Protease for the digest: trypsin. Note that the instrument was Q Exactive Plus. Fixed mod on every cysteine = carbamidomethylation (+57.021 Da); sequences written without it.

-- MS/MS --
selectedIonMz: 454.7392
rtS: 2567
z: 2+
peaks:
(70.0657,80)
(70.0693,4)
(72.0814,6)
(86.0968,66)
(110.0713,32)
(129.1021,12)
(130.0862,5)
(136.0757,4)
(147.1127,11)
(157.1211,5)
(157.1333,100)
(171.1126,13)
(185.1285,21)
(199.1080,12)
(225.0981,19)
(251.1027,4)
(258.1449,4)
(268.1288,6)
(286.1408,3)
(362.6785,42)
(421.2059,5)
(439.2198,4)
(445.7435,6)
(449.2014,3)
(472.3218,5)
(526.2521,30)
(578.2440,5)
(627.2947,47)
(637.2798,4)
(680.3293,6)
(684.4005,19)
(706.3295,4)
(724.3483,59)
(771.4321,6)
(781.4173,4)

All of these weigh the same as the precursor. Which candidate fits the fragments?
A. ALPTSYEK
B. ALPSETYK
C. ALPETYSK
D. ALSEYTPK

A, namely ALPTSYEK. Ion matches (b and y): 7 for A, 5 for B, 5 for C and 4 for D.

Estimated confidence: 0.99
Ions assigned: immonium P 70.0657 | immonium L/I 86.0968 | y1-H2O 129.1021 | y1-NH3 130.0862 | immonium Y 136.0757 | y1 147.1127 | a2 157.1333 | int PT-CO 171.1126 | b2 185.1285 | int PT 199.1080 | int SY 251.1027 | y2-H2O 258.1449 | int PTS-H2O 268.1288 | int PTS 286.1408 | y6(2+) 362.6785 | y3-H2O 421.2059 | y3 439.2198 | int PTSY 449.2014 | y4 526.2521 | int PTSYE 578.2440 | y5 627.2947 | y6-H2O 706.3295 | y6 724.3483